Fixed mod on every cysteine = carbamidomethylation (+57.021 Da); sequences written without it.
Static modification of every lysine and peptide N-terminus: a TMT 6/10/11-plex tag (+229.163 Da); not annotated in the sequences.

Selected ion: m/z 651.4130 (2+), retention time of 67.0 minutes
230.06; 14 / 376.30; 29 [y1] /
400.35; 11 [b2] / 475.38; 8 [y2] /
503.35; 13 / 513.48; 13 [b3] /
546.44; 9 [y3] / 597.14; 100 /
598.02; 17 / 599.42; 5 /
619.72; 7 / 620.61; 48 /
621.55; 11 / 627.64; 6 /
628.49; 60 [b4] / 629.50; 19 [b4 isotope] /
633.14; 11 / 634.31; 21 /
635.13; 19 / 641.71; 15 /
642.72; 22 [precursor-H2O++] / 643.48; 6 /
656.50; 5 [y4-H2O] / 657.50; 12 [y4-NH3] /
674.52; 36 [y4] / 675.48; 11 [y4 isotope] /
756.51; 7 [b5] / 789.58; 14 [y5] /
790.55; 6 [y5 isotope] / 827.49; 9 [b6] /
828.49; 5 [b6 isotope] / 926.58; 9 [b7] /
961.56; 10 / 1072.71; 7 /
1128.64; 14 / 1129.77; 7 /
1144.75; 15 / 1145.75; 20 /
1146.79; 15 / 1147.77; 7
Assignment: GLIDQAVK, very high
Modifications: only the fixed ones
Elemental formula: C53[13C]8H106N12[15N]2O16
Share of listed intensity explained: 42%
Bonds covered: 6 of 7
Species: Synechococcus elongatus
Precursor neutral mass: 1300.811 Da

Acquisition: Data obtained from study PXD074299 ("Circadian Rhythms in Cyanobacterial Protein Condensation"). The sample originates from Synechococcus elongatus PCC 7942 = FACHB-805. Recorded for this sample: strain: PCC 7942; time: dusk; extract: insoluble pellet fraction. The peptides come from proteins digested with trypsin. MS instrument: Orbitrap Fusion Lumos | fragmentation: CID. Fragment tolerance: 0.5 m/z.